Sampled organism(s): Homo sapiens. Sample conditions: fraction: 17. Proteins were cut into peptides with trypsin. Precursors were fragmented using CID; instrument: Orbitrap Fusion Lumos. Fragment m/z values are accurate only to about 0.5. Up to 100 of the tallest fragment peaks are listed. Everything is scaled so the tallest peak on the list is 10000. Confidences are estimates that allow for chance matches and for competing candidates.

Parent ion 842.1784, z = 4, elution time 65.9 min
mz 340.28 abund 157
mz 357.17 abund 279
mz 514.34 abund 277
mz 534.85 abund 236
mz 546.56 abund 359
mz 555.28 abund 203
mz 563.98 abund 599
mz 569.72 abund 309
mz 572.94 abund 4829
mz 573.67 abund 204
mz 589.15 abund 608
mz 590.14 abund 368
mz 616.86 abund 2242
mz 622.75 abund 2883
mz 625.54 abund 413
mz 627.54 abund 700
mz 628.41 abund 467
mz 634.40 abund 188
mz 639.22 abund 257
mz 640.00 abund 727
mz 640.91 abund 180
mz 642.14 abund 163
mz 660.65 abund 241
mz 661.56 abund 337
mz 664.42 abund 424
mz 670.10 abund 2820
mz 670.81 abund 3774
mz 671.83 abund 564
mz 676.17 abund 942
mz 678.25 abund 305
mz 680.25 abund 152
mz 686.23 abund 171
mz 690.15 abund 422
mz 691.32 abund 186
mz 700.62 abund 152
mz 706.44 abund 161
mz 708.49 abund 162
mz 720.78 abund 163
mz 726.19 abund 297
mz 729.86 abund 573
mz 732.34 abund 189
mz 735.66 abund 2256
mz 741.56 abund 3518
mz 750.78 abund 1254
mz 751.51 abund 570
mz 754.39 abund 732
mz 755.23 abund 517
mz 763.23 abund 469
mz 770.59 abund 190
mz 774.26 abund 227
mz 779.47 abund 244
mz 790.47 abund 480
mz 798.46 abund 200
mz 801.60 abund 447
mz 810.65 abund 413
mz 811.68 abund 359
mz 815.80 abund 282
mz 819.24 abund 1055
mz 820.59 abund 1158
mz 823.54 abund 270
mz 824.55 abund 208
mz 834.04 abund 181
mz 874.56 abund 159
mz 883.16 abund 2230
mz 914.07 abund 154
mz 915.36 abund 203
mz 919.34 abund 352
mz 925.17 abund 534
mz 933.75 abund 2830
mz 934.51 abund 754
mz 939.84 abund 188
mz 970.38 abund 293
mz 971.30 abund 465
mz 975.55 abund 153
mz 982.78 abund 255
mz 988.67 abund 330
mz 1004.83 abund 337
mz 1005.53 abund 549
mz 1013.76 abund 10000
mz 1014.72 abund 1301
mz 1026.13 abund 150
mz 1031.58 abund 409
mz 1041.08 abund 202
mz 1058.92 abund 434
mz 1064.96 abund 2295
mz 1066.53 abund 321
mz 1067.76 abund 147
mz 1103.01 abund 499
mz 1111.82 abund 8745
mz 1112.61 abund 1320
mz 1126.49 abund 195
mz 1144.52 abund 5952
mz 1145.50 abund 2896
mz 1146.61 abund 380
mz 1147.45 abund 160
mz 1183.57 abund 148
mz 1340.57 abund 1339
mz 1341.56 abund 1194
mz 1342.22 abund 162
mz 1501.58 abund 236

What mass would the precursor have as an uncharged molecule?
3364.684 Da, obtained as 4 × (m/z − 1.00728).

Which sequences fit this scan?
[TMT6plex]-VIANPPK[TMT6plex]AEEEQTC[Carbamidomethyl]PVPQEEEEEVR
ID confidence: 0.99

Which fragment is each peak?
790.47 y(6); 919.34 y(7); 1144.52 y(9); 572.94 y(9)++; 622.75 y(10)++; 1340.57 y(11); 670.81 y(11)++; 750.78 y(12)++; 801.60 y(13)++; 1058.92 y(17)++; 627.54 b(4); 819.24 b(11)++; 883.16 b(12)++; 933.75 b(13)++; 1013.76 b(14)++; 1111.82 b(16)++; 514.34 y(4)-H2O; 1145.50 y(9) isotope; 1341.56 y(11) isotope

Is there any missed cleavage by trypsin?
The missed-cleavage count is 1, with no cut after K7.